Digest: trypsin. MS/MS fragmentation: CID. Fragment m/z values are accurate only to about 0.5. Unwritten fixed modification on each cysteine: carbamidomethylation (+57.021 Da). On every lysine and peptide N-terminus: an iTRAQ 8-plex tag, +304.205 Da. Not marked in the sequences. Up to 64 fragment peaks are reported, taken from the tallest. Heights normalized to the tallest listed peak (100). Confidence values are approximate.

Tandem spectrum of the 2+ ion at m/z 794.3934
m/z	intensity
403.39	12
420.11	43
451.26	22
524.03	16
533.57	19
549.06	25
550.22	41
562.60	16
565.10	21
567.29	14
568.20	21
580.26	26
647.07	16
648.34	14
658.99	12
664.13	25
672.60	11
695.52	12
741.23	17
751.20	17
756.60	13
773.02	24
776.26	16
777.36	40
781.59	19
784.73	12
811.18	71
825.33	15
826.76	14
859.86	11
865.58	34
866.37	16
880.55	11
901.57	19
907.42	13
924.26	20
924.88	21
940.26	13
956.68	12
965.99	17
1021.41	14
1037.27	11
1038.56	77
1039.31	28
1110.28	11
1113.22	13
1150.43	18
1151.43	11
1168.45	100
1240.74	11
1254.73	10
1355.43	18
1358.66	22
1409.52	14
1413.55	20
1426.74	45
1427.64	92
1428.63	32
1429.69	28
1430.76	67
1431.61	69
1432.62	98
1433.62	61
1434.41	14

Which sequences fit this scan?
{"DEVEFNPFMR": "confident, 99%"}

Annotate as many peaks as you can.
1168.45: y9
1038.56: b6
811.18: y6
420.11: b1
550.22: y4
777.36: b4
549.06: b2
664.13: y5
1413.55: b9
924.26: b5
1150.43: y9-H2O
1021.41: b6-NH3 or y8-H2O
648.34: b3
940.26: y7
1151.43: y9-H2O M+1

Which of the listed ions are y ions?
y4, y5, y6, y7 and y9.

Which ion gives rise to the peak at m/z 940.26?
m/z 940.26 is identified as y7, representing the last 7 residues (EFNPFMR), charge 1+.

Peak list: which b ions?
b1, b2, b3, b4, b5, b6 and b9.

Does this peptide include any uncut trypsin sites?
Missed cleavages: none.